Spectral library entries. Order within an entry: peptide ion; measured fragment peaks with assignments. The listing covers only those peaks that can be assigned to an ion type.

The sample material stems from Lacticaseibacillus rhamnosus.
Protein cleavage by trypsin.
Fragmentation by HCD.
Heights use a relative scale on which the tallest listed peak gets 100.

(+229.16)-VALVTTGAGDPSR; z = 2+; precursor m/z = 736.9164
175.119	12	y1
185.092	3	PS internal
230.170	16	cleaved tag
301.244	10	a1
329.239	15	b1
341.193	5	y3-18
342.177	10	y3-17
359.203	100	y3
400.275	14	b2
485.363	2	a3
513.359	18	b3
612.427	18	b4
713.475	6	b5
727.909	4	precursor-18^2+
760.358	2	y8
814.521	3	b6
861.406	6	y9
871.544	2	b7
942.577	3	b8
960.476	7	y10
999.606	2	b9
1073.556	5	y11
1114.630	40	b10
1144.593	13	y12
Confidence: 0.99

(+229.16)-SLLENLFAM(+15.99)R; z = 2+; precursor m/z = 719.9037
120.081	3	imm. F
158.093	2	y1-17
175.119	5	y1
230.170	7	cleaved tag
317.203	4	b1
430.286	3	b2
543.372	3	b3
672.414	3	b4
687.901	100	precursor-64^2+
703.390	3	y6-64
710.894	1	precursor-18^2+
786.457	5	b5
832.428	1	y7-64
899.543	5	b6
945.517	2	y8-64
1018.619	2	a7
1046.608	2	b7
1058.603	1	y9-64
1117.646	2	b8
Confidence: 0.99

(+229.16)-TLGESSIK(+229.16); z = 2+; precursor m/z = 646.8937
230.170	100	cleaved tag
303.223	13	a1
331.218	42	b1
376.276	41	y1
444.301	20	b2
489.357	9	y2
501.320	10	b3
576.388	11	y3
630.367	22	b4
637.888	15	precursor-18^2+
663.423	26	y4
804.431	19	b6
849.488	36	y6
899.513	26	b7-18
917.515	13	b7
962.570	38	y7
Confidence: 0.99

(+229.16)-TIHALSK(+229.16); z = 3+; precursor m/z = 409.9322
110.071	100	imm. H
230.171	18	cleaved tag
291.185	70	b3^2+
326.703	14	b4^2+
331.218	19	b1
376.276	16	y1
416.308	11	a2
444.302	87	b2
463.308	67	y2
576.390	27	y3
581.362	13	b3
647.427	24	y4
Confidence: 0.99

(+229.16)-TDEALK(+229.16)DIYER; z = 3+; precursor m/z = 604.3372
112.087	7	imm. R-17
136.076	14	imm. Y
158.092	8	y1-17
175.119	72	y1
230.170	31	cleaved tag
287.135	7	y2-17
331.217	6	b1
446.245	25	b2
450.200	8	y3-17
467.225	6	y3
558.838	17	b6^2+
575.288	12	b3
580.308	49	y4
598.333	11	precursor-18^3+
616.351	100	b7^2+
618.862	12	y8^2+
646.326	11	b4
672.893	22	b8^2+
683.383	22	y9^2+
754.425	14	b9^2+
754.926	14	b9^2+ isotope
Confidence: 0.99